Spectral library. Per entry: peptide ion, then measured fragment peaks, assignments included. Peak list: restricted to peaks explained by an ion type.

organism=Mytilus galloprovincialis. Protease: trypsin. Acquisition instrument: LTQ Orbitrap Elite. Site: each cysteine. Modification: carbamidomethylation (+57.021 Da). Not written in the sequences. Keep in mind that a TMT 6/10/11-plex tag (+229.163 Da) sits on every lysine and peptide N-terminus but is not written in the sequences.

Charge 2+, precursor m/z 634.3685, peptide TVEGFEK
120.081 4 Imm-F
230.170 100 tag ion
303.223 20 a1
331.218 41 b1
358.265 2 y1-H2O
376.276 24 y1
402.292 12 a2
412.276 2 b2-H2O
430.286 17 b2
487.307 2 y2-H2O
505.319 13 y2
531.335 6 a3
559.329 20 b3
616.351 16 b4
652.387 5 y3
709.408 23 y4
735.424 11 a5
763.418 10 b5
820.434 3 y5-H2O
838.450 12 y5
864.462 3 a6
892.461 7 b6
937.518 11 y6
1267.727 37 precursor
Reliability: high